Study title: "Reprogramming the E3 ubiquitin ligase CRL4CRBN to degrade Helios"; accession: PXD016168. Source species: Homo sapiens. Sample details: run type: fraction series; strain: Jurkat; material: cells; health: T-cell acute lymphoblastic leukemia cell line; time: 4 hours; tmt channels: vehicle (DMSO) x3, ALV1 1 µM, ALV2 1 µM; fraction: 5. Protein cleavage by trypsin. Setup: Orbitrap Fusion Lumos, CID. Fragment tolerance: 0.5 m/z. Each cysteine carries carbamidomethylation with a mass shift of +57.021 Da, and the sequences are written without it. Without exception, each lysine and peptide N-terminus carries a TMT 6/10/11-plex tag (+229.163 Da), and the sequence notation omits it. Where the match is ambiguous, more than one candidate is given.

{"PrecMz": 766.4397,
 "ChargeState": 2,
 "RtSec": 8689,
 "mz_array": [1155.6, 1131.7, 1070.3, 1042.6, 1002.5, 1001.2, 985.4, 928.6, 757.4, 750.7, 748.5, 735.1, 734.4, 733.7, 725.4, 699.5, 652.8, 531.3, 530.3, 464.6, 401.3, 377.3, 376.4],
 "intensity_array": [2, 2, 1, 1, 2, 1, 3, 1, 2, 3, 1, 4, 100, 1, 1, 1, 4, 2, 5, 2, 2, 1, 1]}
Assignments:
ion	m/z
y3	401.3
b3-NH3	530.3
b3-NH3 13C	531.3
y9	985.4
b9	1131.7
Interpretation: M[Oxidation]LGSLASIIPER, strong
Modified residues: oxidation on M1
Molecular formula: C64[13C]4H119N16[15N]O20S
Mass error: +0.4 ppm
Intensity explained: 9%
Backbone bonds with an ion: 2 of 11
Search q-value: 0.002
Protein: Integrator complex subunit 7 (INTS7, Q9NVH2)
Species: Homo sapiens
Observed mass: 1530.865 Da